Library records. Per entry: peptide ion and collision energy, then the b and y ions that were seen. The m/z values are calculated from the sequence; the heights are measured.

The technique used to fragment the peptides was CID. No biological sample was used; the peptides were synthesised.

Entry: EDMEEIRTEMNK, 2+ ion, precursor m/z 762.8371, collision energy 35
MZ 245.077 INT 11 b2+
MZ 261.156 INT 54 y2+
MZ 376.117 INT 17 b3+
MZ 392.196 INT 73 y3+
MZ 446.239 INT 11 y7++
MZ 502.721 INT 9 b8++
MZ 505.160 INT 20 b4+
MZ 510.761 INT 27 y8++
MZ 521.239 INT 25 y4+
MZ 567.243 INT 16 b9++
MZ 575.282 INT 33 y9++
MZ 622.286 INT 70 y5+
MZ 634.202 INT 68 b5+
MZ 640.802 INT 1000 y10++
MZ 689.784 INT 22 b11++
MZ 698.316 INT 200 y11++
MZ 747.287 INT 29 b6+
MZ 778.388 INT 122 y6+
MZ 891.472 INT 149 y7+
MZ 903.388 INT 84 b7+
MZ 1004.435 INT 75 b8+
MZ 1020.514 INT 128 y8+
MZ 1133.478 INT 207 b9+
MZ 1149.557 INT 53 y9+
MZ 1264.518 INT 164 b10+
MZ 1280.597 INT 12 y10+
MZ 1378.561 INT 98 b11+
MZ 1395.624 INT 6 y11+

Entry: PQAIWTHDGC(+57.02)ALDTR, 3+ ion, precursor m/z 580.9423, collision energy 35
MZ 175.119 INT 8 y1+
MZ 196.100 INT 2 y3++
MZ 226.119 INT 125 b2+
MZ 276.167 INT 617 y2+
MZ 288.161 INT 1 y5++
MZ 297.156 INT 71 b3+
MZ 391.194 INT 16 y3+
MZ 410.240 INT 37 b4+
MZ 417.716 INT 61 b7++
MZ 454.201 INT 3 y8++
MZ 475.230 INT 240 b8++
MZ 504.278 INT 56 y4+
MZ 522.730 INT 70 y9++
MZ 573.254 INT 51 y10++
MZ 575.315 INT 106 y5+
MZ 596.319 INT 38 b5+
MZ 619.275 INT 54 b11++
MZ 666.294 INT 152 y11++
MZ 675.817 INT 76 b12++
MZ 697.367 INT 27 b6+
MZ 722.836 INT 122 y12++
MZ 733.330 INT 1000 b13++
MZ 735.345 INT 33 y6+
MZ 758.354 INT 529 y13++
MZ 783.854 INT 13 b14++
MZ 792.367 INT 89 y7+
MZ 822.383 INT 104 y14++
MZ 834.426 INT 13 b7+
MZ 907.394 INT 120 y8+
MZ 949.453 INT 9 b8+
MZ 1006.474 INT 9 b9+
MZ 1044.453 INT 17 y9+
MZ 1145.500 INT 7 y10+
MZ 1166.505 INT 4 b10+
MZ 1237.542 INT 7 b11+
MZ 1331.580 INT 1 y11+

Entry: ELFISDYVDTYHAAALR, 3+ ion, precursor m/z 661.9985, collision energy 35
MZ 215.642 INT 1 y4++
MZ 243.134 INT 45 b2+
MZ 288.203 INT 10 y2+
MZ 319.690 INT 4 y6++
MZ 359.240 INT 9 y3+
MZ 390.202 INT 30 b3+
MZ 401.222 INT 14 y7++
MZ 430.277 INT 8 y4+
MZ 451.746 INT 14 y8++
MZ 501.314 INT 17 y5+
MZ 503.286 INT 45 b4+
MZ 509.259 INT 52 y9++
MZ 558.793 INT 95 y10++
MZ 590.318 INT 13 b5+
MZ 638.373 INT 21 y6+
MZ 640.325 INT 135 y11++
MZ 697.839 INT 200 y12++
MZ 705.345 INT 8 b6+
MZ 741.355 INT 1000 y13++
MZ 742.341 INT 70 b12++
MZ 777.859 INT 5 b13++
MZ 797.897 INT 209 y14++
MZ 801.437 INT 12 y7+
MZ 813.378 INT 7 b14++
MZ 868.409 INT 14 b7+
MZ 871.431 INT 281 y15++
MZ 902.484 INT 16 y8+
MZ 927.973 INT 15 y16++
MZ 967.477 INT 11 b8+
MZ 1017.511 INT 5 y9+

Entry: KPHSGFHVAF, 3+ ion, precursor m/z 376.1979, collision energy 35
MZ 225.627 INT 12 b4++
MZ 254.137 INT 6 b5++
MZ 327.672 INT 7 b6++
MZ 336.192 INT 22 y3+
MZ 339.174 INT 4 y6++
MZ 363.214 INT 24 b3+
MZ 382.690 INT 113 y7++
MZ 473.251 INT 592 y4+
MZ 481.254 INT 1000 b9++
MZ 499.746 INT 181 y9++
MZ 507.267 INT 1 b5+
MZ 620.319 INT 14 y5+
MZ 654.336 INT 3 b6+
MZ 677.341 INT 13 y6+
MZ 764.373 INT 14 y7+
MZ 791.395 INT 6 b7+
MZ 901.432 INT 1 y8+

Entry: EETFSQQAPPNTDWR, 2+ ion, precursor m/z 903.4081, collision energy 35
MZ 259.092 INT 1 b2+
MZ 360.140 INT 3 b3+
MZ 361.198 INT 32 y2+
MZ 443.214 INT 8 y7++
MZ 476.225 INT 13 y3+
MZ 507.209 INT 3 b4+
MZ 577.273 INT 24 y4+
MZ 594.241 INT 5 b5+
MZ 606.791 INT 2 y10++
MZ 650.307 INT 3 y11++
MZ 691.316 INT 6 y5+
MZ 722.299 INT 15 b6+
MZ 723.842 INT 10 y12++
MZ 774.365 INT 44 y13++
MZ 788.369 INT 35 y6+
MZ 838.887 INT 3 y14++
MZ 850.358 INT 47 b7+
MZ 885.421 INT 1000 y7+
MZ 921.395 INT 184 b8+
MZ 956.458 INT 135 y8+
MZ 1018.448 INT 10 b9+
MZ 1084.517 INT 43 y9+
MZ 1115.500 INT 1 b10+
MZ 1212.576 INT 17 y10+
MZ 1229.543 INT 15 b11+
MZ 1299.608 INT 27 y11+
MZ 1330.591 INT 13 b12+
MZ 1445.618 INT 23 b13+
MZ 1446.676 INT 14 y12+
MZ 1547.724 INT 1 y13+
MZ 1631.697 INT 9 b14+

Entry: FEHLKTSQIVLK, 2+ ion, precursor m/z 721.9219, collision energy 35
MZ 260.197 INT 98 y2+
MZ 277.118 INT 38 b2+
MZ 344.224 INT 10 y6++
MZ 359.265 INT 90 y3+
MZ 414.177 INT 309 b3+
MZ 422.222 INT 8 b7++
MZ 472.349 INT 38 y4+
MZ 486.251 INT 31 b8++
MZ 515.337 INT 62 y9++
MZ 527.261 INT 349 b4+
MZ 542.793 INT 144 b9++
MZ 583.866 INT 1000 y10++
MZ 592.327 INT 276 b10++
MZ 600.408 INT 77 y5+
MZ 648.388 INT 377 y11++
MZ 648.869 INT 377 b11++
MZ 655.356 INT 218 b5+
MZ 687.440 INT 236 y6+
MZ 756.404 INT 66 b6+
MZ 788.488 INT 490 y7+
MZ 843.436 INT 42 b7+
MZ 916.583 INT 540 y8+
MZ 971.495 INT 58 b8+
MZ 1029.667 INT 291 y9+
MZ 1084.579 INT 171 b9+
MZ 1166.726 INT 100 y10+
MZ 1183.647 INT 297 b10+
MZ 1295.768 INT 255 y11+
MZ 1296.731 INT 265 b11+

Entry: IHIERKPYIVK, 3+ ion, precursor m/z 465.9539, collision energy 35
MZ 147.113 INT 36 y1+
MZ 180.136 INT 1 y3++
MZ 246.181 INT 23 y2+
MZ 247.142 INT 3 b4++
MZ 251.150 INT 405 b2+
MZ 310.194 INT 32 y5++
MZ 325.193 INT 15 b5++
MZ 359.265 INT 10 y3+
MZ 364.234 INT 87 b3+
MZ 374.242 INT 10 y6++
MZ 389.240 INT 56 b6++
MZ 452.292 INT 162 y7++
MZ 493.277 INT 39 b4+
MZ 516.814 INT 114 y8++
MZ 519.298 INT 42 b8++
MZ 522.329 INT 16 y4+
MZ 573.356 INT 1000 y9++
MZ 575.840 INT 49 b9++
MZ 619.381 INT 66 y5+
MZ 625.374 INT 448 b10++
MZ 641.885 INT 230 y10++
MZ 649.378 INT 9 b5+
MZ 747.476 INT 14 y6+
MZ 777.473 INT 21 b6+
MZ 903.577 INT 2 y7+
MZ 1032.620 INT 1 y8+
MZ 1037.589 INT 4 b8+
MZ 1150.673 INT 1 b9+

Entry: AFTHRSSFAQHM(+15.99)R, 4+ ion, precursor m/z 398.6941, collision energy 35
MZ 175.119 INT 14 y1+
MZ 196.429 INT 1 y4+++
MZ 205.112 INT 1 b5+++
MZ 219.113 INT 65 b2+
MZ 220.108 INT 11 y5+++
MZ 229.113 INT 2 b4++
MZ 230.110 INT 17 y3++
MZ 234.122 INT 1 b6+++
MZ 263.133 INT 1 b7+++
MZ 269.131 INT 2 y6+++
MZ 294.140 INT 7 y4++
MZ 298.141 INT 11 y7+++
MZ 307.164 INT 15 b5++
MZ 312.156 INT 3 b8+++
MZ 320.160 INT 19 b3+
MZ 322.154 INT 31 y2+
MZ 327.152 INT 6 y8+++
MZ 329.658 INT 13 y5++
MZ 335.835 INT 11 b9+++
MZ 378.521 INT 414 b10+++
MZ 379.186 INT 56 y9+++
MZ 394.196 INT 1 b7++
MZ 424.207 INT 12 b11+++
MZ 424.872 INT 125 y10+++
MZ 446.708 INT 22 y7++
MZ 457.219 INT 11 b4+
MZ 458.555 INT 1000 y11+++
MZ 459.213 INT 309 y3+
MZ 467.730 INT 24 b8++
MZ 473.219 INT 14 b12+++
MZ 490.224 INT 34 y8++
MZ 503.249 INT 43 b9++
MZ 507.577 INT 219 y12+++
MZ 567.278 INT 25 b10++
MZ 568.275 INT 13 y9++
MZ 587.272 INT 12 y4+
MZ 613.320 INT 1 b5+
MZ 635.807 INT 1 b11++
MZ 636.804 INT 11 y10++
MZ 658.309 INT 4 y5+
MZ 687.328 INT 1 y11++
MZ 700.353 INT 1 b6+
MZ 709.325 INT 1 b12++
MZ 787.385 INT 3 b7+
MZ 805.377 INT 1 y6+
MZ 934.453 INT 1 b8+
MZ 979.441 INT 1 y8+
MZ 1005.490 INT 1 b9+

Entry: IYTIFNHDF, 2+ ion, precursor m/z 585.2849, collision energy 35
MZ 166.086 INT 16 y1+
MZ 277.155 INT 310 b2+
MZ 281.113 INT 34 y2+
MZ 340.145 INT 1 y5++
MZ 378.202 INT 169 b3+
MZ 396.687 INT 9 y6++
MZ 418.172 INT 58 y3+
MZ 445.232 INT 56 b7++
MZ 447.211 INT 45 y7++
MZ 491.286 INT 78 b4+
MZ 502.745 INT 217 b8++
MZ 528.743 INT 52 y8++
MZ 532.215 INT 145 y4+
MZ 638.355 INT 35 b5+
MZ 679.283 INT 458 y5+
MZ 752.398 INT 18 b6+
MZ 792.367 INT 193 y6+
MZ 889.457 INT 51 b7+
MZ 893.415 INT 1000 y7+
MZ 1004.484 INT 73 b8+
MZ 1056.479 INT 39 y8+

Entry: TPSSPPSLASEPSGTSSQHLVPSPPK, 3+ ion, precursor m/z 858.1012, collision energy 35
MZ 244.166 INT 6 y2+
MZ 263.155 INT 1 y5++
MZ 286.140 INT 5 b3+
MZ 341.218 INT 84 y3+
MZ 373.172 INT 45 b4+
MZ 428.250 INT 11 y4+
MZ 437.761 INT 10 y8++
MZ 470.225 INT 9 b5+
MZ 525.303 INT 163 y5+
MZ 545.306 INT 1 y10++
MZ 567.277 INT 3 b6+
MZ 588.822 INT 17 y11++
MZ 624.372 INT 55 y6+
MZ 639.346 INT 2 y12++
MZ 654.309 INT 13 b7+
MZ 711.373 INT 6 y14++
MZ 737.456 INT 31 y7+
MZ 759.899 INT 170 y15++
MZ 767.393 INT 31 b8+
MZ 824.420 INT 96 y16++
MZ 838.430 INT 78 b9+
MZ 867.936 INT 9 y17++
MZ 874.515 INT 17 y8+
MZ 903.455 INT 144 y18++
MZ 918.424 INT 34 b19++
MZ 925.463 INT 10 b10+
MZ 959.997 INT 43 y19++
MZ 974.966 INT 75 b20++
MZ 1002.573 INT 11 y9+
MZ 1003.513 INT 35 y20++
MZ 1024.500 INT 83 b21++
MZ 1052.039 INT 240 y21++
MZ 1054.505 INT 44 b11+
MZ 1073.027 INT 5 b22++
MZ 1089.605 INT 20 y10+
MZ 1100.566 INT 1000 y22++
MZ 1116.543 INT 47 b23++
MZ 1151.558 INT 8 b12+
MZ 1176.637 INT 25 y11+
MZ 1187.598 INT 135 y24++
MZ 1213.595 INT 3 b25++
MZ 1238.590 INT 3 b13+
MZ 1277.685 INT 6 y12+
MZ 1334.706 INT 9 y13+
MZ 1396.659 INT 4 b15+
MZ 1421.738 INT 6 y14+
MZ 1518.791 INT 27 y15+
MZ 1647.834 INT 1 y16+
MZ 1698.782 INT 1 b18+
MZ 1734.866 INT 3 y17+
MZ 1835.841 INT 1 b19+
MZ 1918.987 INT 1 y19+

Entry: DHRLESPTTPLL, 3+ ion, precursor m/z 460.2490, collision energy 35
MZ 132.102 INT 15 y1+
MZ 205.101 INT 1 b3++
MZ 245.186 INT 8 y2+
MZ 253.093 INT 1 b2+
MZ 326.164 INT 4 b5++
MZ 342.239 INT 57 y3+
MZ 369.680 INT 15 b6++
MZ 409.194 INT 4 b3+
MZ 418.206 INT 3 b7++
MZ 443.286 INT 31 y4+
MZ 468.730 INT 4 b8++
MZ 519.254 INT 97 b9++
MZ 522.278 INT 1 b4+
MZ 544.334 INT 2 y5+
MZ 567.781 INT 65 b10++
MZ 624.323 INT 1000 b11++
MZ 641.387 INT 3 y6+
MZ 651.321 INT 6 b5+
MZ 728.419 INT 1 y7+
MZ 738.353 INT 2 b6+
MZ 835.406 INT 1 b7+
MZ 936.453 INT 1 b8+
MZ 1037.501 INT 1 b9+
MZ 1263.706 INT 1 y11+

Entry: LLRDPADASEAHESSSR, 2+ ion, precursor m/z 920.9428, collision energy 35
MZ 349.183 INT 9 y3+
MZ 383.277 INT 46 b3+
MZ 426.732 INT 67 b8++
MZ 436.215 INT 64 y4+
MZ 470.248 INT 21 b9++
MZ 498.303 INT 326 b4+
MZ 565.258 INT 33 y5+
MZ 570.288 INT 11 b11++
MZ 588.250 INT 23 y11++
MZ 595.356 INT 5 b5+
MZ 666.393 INT 31 b6+
MZ 672.295 INT 19 y13++
MZ 702.317 INT 53 y6+
MZ 703.339 INT 15 b13++
MZ 746.855 INT 31 b14++
MZ 773.354 INT 156 y7+
MZ 781.420 INT 1000 b7+
MZ 790.371 INT 30 b15++
MZ 852.457 INT 16 b8+
MZ 864.401 INT 14 y16++
MZ 902.396 INT 511 y8+
MZ 989.428 INT 46 y9+
MZ 1060.465 INT 885 y10+
MZ 1068.532 INT 102 b10+
MZ 1139.569 INT 35 b11+
MZ 1175.492 INT 13 y11+
MZ 1276.628 INT 10 b12+
MZ 1343.582 INT 545 y13+
MZ 1405.671 INT 52 b13+
MZ 1458.609 INT 26 y14+

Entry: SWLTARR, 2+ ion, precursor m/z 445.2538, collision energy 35
MZ 175.119 INT 476 y1+
MZ 252.156 INT 43 y4++
MZ 274.119 INT 1000 b2+
MZ 308.698 INT 206 y5++
MZ 331.220 INT 44 y2+
MZ 358.198 INT 3 b6++
MZ 387.203 INT 106 b3+
MZ 401.738 INT 92 y6++
MZ 402.257 INT 193 y3+
MZ 488.250 INT 55 b4+
MZ 503.305 INT 405 y4+
MZ 559.287 INT 25 b5+
MZ 616.389 INT 357 y5+
MZ 715.389 INT 549 b6+
MZ 802.468 INT 2 y6+

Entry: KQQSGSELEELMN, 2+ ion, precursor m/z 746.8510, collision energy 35
MZ 257.161 INT 11 b2+
MZ 264.101 INT 74 y2+
MZ 373.177 INT 17 b7++
MZ 377.185 INT 37 y3+
MZ 385.219 INT 30 b3+
MZ 472.251 INT 29 b4+
MZ 494.241 INT 20 b9++
MZ 506.228 INT 56 y4+
MZ 529.273 INT 21 b5+
MZ 558.762 INT 73 b10++
MZ 615.304 INT 430 b11++
MZ 616.305 INT 143 b6+
MZ 635.271 INT 66 y5+
MZ 680.824 INT 1000 b12++
MZ 748.355 INT 1 y6+
MZ 858.432 INT 140 b8+
MZ 877.397 INT 25 y7+
MZ 964.429 INT 16 y8+
MZ 987.474 INT 168 b9+
MZ 1021.451 INT 24 y9+
MZ 1108.483 INT 34 y10+
MZ 1116.517 INT 170 b10+
MZ 1229.601 INT 316 b11+
MZ 1236.541 INT 26 y11+
MZ 1360.641 INT 67 b12+
MZ 1364.600 INT 11 y12+